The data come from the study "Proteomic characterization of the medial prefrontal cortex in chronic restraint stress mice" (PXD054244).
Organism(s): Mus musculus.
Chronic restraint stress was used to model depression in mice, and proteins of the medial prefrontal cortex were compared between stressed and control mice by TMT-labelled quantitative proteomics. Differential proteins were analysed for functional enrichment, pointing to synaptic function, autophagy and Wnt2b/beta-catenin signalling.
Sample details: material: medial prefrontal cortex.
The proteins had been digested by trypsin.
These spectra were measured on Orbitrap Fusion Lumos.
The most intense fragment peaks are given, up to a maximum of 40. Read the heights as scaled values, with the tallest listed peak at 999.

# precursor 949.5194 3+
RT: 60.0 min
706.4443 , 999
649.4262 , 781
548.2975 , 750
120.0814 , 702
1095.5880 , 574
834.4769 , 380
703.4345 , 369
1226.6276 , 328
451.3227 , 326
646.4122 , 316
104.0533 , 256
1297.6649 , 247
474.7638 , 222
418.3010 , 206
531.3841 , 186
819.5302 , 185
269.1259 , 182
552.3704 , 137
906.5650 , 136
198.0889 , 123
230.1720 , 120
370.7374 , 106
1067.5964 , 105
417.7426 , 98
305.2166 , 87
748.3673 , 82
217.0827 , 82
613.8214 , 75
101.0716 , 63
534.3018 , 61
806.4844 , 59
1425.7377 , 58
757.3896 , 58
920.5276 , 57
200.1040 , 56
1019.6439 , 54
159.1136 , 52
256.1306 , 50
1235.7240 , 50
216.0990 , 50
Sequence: (+304.21)-LLDGMNFMAQSVSELSLGPTK(+304.21) [very high, 99%]
Mods: a TMTpro tag on the N-terminus and a TMTpro tag on K21
Formula: C113[13C]14H210N26[15N]4O38S2
Mass error: +5.2 ppm
Backbone bonds with an ion: 17 of 20
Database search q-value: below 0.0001
Residues whose order the peaks leave open: N6-F7, S11-V12, S13-E14
Fragment assignments: Q immonium (101.07) | M immonium (104.05) | F immonium (120.08) | QS-H2O internal (198.09) | AQ internal (200.10) | QS internal (216.10) | SE internal (217.08) | GPT internal (256.13) | cleaved tag (305.22) | b1 (418.30) | y1 (451.32) | b2 (531.38) | y2 (552.37) | b3 (646.41) | y3 (649.43) | b4 (703.43) | y4 (706.44) | a5 (806.48) | y5 (819.53) | b5 (834.48) | y6 (906.57) | y7 (1019.64) | a7 (1067.60) | b7 (1095.59) | b8 (1226.63) | y9 (1235.72) | b9 (1297.66) | b10 (1425.74)